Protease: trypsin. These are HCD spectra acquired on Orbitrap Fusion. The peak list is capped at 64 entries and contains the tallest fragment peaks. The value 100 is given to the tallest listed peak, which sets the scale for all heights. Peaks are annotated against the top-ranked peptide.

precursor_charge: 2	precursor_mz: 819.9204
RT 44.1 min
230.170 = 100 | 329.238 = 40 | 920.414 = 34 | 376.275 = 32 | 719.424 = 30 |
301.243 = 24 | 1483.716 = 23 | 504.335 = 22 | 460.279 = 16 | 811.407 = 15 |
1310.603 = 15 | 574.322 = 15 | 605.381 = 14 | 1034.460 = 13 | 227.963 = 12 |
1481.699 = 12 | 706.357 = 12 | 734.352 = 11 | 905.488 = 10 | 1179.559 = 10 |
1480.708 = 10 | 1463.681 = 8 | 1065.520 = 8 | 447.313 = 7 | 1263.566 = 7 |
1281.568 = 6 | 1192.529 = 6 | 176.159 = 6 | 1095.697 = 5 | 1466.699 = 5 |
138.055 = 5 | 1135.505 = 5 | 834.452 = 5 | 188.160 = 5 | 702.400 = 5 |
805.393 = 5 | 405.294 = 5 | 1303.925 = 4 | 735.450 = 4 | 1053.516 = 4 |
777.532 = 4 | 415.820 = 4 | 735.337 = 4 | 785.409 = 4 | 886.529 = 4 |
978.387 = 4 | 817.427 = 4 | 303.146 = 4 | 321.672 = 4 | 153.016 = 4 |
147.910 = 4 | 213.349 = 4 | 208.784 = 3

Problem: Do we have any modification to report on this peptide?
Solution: Yes: a TMT 6/10/11-plex tag on the N-terminus, carbamidomethylation on C4 and a TMT 6/10/11-plex tag on K11.

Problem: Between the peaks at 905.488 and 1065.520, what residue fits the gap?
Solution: Taking the difference yields 160.032, in agreement with cysteine (C) with carbamidomethylation, residue mass 160.031.

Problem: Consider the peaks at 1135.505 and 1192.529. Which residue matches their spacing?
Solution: A difference of 57.024 is observed; it matches glycine (G), residue mass 57.021.

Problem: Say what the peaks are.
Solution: 230.170: intact tag; 301.243: a1; 329.238: b1; 376.275: y1; 447.313: y2; 460.279: b2; 504.335: y3; 574.322: b3; 605.381: y4; 702.400: y5-17; 706.357: a4; 719.424: y5; 734.352: b4; 805.393: b5; 811.407: prec-17(2+); 817.427: y6-17; 834.452: y6; 905.488: y7; 920.414: b6; 1034.460: b7; 1065.520: y8; 1135.505: b8; 1179.559: y9; 1192.529: b9; 1263.566: b10; 1310.603: y10

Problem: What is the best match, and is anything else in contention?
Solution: (tmt)-VMNC(cam)ADNTGAK(tmt) 0.99

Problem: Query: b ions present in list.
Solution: b1, b2, b3, b4, b5, b6, b7, b8, b9 and b10.

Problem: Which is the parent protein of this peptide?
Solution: Large ribosomal subunit protein uL14 (RpL23, P48159), residues 25 to 35 (other genes whose proteins hold it: 1).